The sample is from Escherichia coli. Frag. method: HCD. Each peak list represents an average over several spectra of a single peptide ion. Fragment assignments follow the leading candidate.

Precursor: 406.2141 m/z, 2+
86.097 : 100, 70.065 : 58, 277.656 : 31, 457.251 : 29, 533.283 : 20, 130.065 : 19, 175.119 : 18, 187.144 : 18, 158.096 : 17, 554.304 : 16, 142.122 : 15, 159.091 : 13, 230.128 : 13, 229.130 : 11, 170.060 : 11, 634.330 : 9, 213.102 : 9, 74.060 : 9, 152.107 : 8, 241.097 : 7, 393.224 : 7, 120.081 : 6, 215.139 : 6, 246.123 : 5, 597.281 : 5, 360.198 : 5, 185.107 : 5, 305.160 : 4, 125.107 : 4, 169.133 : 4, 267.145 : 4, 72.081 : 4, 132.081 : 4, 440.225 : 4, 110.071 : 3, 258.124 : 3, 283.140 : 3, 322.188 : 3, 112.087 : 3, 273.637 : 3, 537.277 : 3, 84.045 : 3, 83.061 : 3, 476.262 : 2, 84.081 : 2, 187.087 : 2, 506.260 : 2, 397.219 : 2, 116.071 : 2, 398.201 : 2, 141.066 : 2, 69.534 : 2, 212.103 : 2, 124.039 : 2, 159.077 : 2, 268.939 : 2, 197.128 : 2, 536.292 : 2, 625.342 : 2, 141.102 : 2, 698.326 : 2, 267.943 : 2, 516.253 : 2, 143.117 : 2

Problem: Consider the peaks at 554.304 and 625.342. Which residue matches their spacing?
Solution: Gap 71.038: alanine (A), residue mass 71.037.

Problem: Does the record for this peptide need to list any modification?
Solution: None to report.

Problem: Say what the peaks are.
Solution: Imm-P (70.07) | Imm-Q-NH3 (84.05) | Imm-R-NH3 (112.09) | Imm-W (159.09) | y1 (175.12) | y4++ (229.13) | a2 (230.13) | b2 (258.12) | y5++ (277.66) | PGQ internal (283.14) | y3 (360.20) | y4-NH3 (440.23) | y4 (457.25) | y5-NH3 (537.28) | y5 (554.30) | y6 (625.34)

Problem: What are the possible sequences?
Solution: WAPPGQR (0.99)